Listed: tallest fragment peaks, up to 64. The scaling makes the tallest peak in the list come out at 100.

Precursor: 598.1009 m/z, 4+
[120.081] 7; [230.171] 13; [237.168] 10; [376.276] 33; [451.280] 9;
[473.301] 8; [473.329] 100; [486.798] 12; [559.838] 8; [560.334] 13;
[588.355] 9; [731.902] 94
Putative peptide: [+229.1629]-EK[+229.1629]GQAFLDDLILDPK[+229.1629]
Chance of being right: 0.99
Could also be: -
Calculated monoisotopic mass: 2388.3873 Da | Explained intensity: 95% | Backbone bonds with an ion: 7 of 14 | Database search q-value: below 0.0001 | Protein's organism: Danio rerio | Neutral mass: 2388.374 Da | Order taken from the database: E1-Q4, L7-D9
Assignments: y2 (473.329), b9++ (731.902), y1 (376.276), b6++ (560.334), tag ion (230.171), b5++ (486.798), y2++ (237.168), b4++ (451.280), y3 (588.355), imm F (120.081)

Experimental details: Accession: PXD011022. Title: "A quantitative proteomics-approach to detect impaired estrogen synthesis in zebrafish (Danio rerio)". The analysed material came from Danio rerio. Recorded for this sample: material: testis; time: 21 days exposure. The peptides result from digestion with trypsin. Acquired on Q Exactive.